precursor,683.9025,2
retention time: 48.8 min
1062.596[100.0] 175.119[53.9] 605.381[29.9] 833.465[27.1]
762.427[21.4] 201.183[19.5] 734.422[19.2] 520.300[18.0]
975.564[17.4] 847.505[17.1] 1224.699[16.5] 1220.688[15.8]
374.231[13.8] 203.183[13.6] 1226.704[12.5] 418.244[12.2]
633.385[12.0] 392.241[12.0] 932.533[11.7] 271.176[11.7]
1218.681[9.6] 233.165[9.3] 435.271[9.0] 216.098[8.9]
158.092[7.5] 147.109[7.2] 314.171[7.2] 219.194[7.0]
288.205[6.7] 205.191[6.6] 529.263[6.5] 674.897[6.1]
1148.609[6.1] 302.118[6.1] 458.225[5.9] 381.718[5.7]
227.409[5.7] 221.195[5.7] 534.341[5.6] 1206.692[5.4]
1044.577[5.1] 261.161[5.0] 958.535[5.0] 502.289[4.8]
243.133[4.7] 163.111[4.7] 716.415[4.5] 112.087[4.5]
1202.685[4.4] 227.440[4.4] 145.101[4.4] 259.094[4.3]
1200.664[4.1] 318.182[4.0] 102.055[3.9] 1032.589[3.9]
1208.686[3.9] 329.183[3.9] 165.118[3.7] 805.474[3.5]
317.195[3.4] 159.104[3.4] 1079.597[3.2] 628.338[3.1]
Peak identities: y1 = 175.119; y2 = 288.205; y3 = 435.271; y4 = 534.341; y5 = 605.381; y6 = 734.422; y7 = 847.505; y8 = 975.564; b1 = 392.241; b2 = 520.300; b3 = 633.385; b4 = 762.427; b5 = 833.465; b6 = 932.533; b7 = 1079.597; y1-NH3 = 158.092; y2-NH3 = 271.176; y3-NH3 = 418.244; y6-H2O = 716.415; y8-NH3 = 958.535; b2-H2O = 502.289; b7-NH3 = 1062.596; a5 = 805.474; parent-H2O++ = 674.897; internal-FL-CO = 233.165; internal-LE = 243.133; internal-FL = 261.161; internal-LEA = 314.171; internal-AVF = 318.182; Imm-E = 102.055; Imm-R-NH3 = 112.087
Shortlist:
* [iTRAQ8plex]-SQLEAVFLR (0.99)
Chemical formula: C55[13C]7H103N16[15N]O17
Calculated mass: 1365.7923 Da
Order taken from the database: none

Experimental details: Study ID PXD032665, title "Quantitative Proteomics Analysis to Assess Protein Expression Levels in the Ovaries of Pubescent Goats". Material from Capra hircus was analysed. Recorded for this sample: strain: Anhui white goat; material: ovary; itraq mix: prepubertal and pubertal ovaries. Proteolysis: trypsin. The instrument used was Q Exactive HF.